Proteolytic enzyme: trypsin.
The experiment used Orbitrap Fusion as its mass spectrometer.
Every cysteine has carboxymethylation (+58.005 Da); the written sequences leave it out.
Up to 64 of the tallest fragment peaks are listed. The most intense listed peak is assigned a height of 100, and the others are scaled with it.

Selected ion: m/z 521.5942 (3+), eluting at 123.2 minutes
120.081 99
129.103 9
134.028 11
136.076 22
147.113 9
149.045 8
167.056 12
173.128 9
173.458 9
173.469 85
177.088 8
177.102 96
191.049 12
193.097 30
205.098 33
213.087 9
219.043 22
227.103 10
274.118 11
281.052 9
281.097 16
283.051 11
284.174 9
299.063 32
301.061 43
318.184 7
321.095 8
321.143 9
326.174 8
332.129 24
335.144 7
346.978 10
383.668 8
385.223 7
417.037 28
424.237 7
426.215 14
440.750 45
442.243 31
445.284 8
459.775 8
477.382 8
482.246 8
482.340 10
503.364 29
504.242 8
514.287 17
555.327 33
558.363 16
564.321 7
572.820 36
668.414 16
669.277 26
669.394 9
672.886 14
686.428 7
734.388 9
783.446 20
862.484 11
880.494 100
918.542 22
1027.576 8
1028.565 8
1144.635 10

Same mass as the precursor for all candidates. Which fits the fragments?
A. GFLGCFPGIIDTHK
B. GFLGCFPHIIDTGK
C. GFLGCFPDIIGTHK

C, which is GFLGCFPDIIGTHK. Matched b and y ions stand at 10 for A, 8 for B and 13 for C.

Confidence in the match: confident
Fragment ions:
mz,ion
120.081,imm F
129.103,y1-H2O
147.113,y1
177.102,a2
191.049,internal GC-CO
205.098,b2
213.087,internal PD
219.043,internal GC
284.174,y2
318.184,b3
326.174,internal PDI
332.129,internal LGC
385.223,y3
424.237,y4-H2O
440.750,y8(2+)
442.243,y4
514.287,y9(2+)
555.327,y5
668.414,y6
783.446,y7
862.484,y8-H2O
880.494,y8
1027.576,y9